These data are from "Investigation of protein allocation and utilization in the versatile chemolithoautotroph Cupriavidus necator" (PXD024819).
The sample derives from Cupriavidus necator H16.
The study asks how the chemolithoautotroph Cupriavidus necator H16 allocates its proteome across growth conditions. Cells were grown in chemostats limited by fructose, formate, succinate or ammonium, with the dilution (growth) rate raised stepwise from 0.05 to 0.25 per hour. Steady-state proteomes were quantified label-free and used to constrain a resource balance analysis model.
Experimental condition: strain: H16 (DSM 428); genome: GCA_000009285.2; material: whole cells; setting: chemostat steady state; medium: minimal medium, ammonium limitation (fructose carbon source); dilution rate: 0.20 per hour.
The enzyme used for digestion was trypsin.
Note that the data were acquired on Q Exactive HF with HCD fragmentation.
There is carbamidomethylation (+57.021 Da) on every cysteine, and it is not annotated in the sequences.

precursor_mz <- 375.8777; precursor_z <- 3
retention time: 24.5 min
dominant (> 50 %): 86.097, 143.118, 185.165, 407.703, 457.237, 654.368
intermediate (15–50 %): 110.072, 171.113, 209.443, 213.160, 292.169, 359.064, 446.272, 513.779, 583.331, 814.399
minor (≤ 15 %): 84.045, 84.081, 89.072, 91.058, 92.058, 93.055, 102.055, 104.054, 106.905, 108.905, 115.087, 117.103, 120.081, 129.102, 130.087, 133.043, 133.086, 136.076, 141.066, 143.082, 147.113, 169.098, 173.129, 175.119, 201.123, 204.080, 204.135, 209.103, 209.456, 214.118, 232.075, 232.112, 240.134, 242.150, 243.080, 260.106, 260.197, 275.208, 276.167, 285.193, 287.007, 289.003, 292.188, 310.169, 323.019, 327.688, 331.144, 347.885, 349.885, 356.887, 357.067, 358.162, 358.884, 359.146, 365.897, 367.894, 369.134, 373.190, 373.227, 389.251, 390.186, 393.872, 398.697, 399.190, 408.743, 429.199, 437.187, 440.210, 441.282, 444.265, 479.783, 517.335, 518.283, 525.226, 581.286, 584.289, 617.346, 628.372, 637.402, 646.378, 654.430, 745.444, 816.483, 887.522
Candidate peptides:
1. VLVCAHGLTR | high
Theoretical neutral mass: 1124.6124 Da
Precursor mass error: -1.0 ppm
Share of listed intensity explained: 67%
Bonds covered: 9 of 9
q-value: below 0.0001
From protein: 3-hydroxybutyrate-oligomer hydrolase (phaZc, Q4W8C9)
Residues: 34-43
Organism: Cupriavidus necator
Order taken from the database: none
Peak annotations:
86.097: Imm-L/I
110.072: Imm-H
133.043: Imm-C(cam)
143.118: internal-GL-CO
171.113: internal-GL
175.119: y1
185.165: a2
204.080: internal-CA-CO
209.103: internal-AH
213.160: b2
232.075: internal-CA
232.112: internal-VC-CO
260.106: internal-VC
276.167: y2
292.169: y5++
327.688: y6++
331.144: internal-VCA
369.134: internal-CAH
373.190: internal-LVC
389.251: y3
398.697: y7-H2O++
399.190: y7-NH3++
407.703: y7++
446.272: y4
457.237: y8++
513.779: y9++
583.331: y5
654.368: y6
814.399: y7